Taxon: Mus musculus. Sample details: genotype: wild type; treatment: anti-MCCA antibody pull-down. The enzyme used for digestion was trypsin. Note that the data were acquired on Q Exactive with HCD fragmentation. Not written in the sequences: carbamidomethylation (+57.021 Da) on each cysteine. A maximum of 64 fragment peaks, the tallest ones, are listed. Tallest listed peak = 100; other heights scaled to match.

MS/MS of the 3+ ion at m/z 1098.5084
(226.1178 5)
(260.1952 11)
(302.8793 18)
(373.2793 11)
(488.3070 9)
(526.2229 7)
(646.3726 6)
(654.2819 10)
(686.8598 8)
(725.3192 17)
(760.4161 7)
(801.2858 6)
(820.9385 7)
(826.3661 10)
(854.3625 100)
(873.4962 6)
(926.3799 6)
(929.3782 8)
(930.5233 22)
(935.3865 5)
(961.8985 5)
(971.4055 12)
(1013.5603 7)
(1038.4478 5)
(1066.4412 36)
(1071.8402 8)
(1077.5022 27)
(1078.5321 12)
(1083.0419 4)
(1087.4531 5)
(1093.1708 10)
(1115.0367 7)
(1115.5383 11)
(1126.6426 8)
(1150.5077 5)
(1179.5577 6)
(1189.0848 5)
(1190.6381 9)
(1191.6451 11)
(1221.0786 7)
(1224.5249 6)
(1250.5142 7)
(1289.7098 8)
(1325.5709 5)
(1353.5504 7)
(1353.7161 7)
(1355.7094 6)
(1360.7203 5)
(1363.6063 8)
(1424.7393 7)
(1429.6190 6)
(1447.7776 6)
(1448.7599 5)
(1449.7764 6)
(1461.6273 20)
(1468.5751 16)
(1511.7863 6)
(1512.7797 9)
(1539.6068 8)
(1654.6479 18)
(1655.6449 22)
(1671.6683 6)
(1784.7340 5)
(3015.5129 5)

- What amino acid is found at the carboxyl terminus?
  Lysine (K)

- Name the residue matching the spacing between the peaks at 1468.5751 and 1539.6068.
  The gap is 71.0317, which matches alanine (A), residue mass 71.0371.

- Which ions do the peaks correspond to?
  y2 (260.1952) | y3 (373.2793) | y4 (488.3070) | y6 (646.3726) | y7 (760.4161) | y8 (873.4962) | y9 (930.5233) | y11 (1190.6381) | y12 (1353.7161) | y13 (1424.7393) | y14 (1511.7863) | b4 (526.2229) | b5 (654.2819) | b6 (725.3192) | b7 (854.3625) | b9 (1066.4412) | b12 (1353.5504) | b13 (1468.5751) | b14 (1539.6068) | b15 (1654.6479) | b17²⁺ (935.3865) | y10-CH4SO (1013.5603) | y11-CH4SO (1126.6426) | y12-CH4SO (1289.7098) | y14-CH4SO (1447.7776) | y20-NH3²⁺ (1077.5022) | b17-H2O²⁺ (926.3799) | b18-H2O²⁺ (961.8985) | a7 (826.3661) | a9 (1038.4478) | y11 13C (1191.6451) | y14 13C (1512.7797) | b15 13C (1655.6449)

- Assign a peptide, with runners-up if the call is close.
  (pyro)-QREEQAEPDGTEDADKSAYLM(ox)GLNSADLLK (prob. 99%)

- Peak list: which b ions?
  b4, b5, b6, b7, b9, b12, b13, b14, b15 and b17.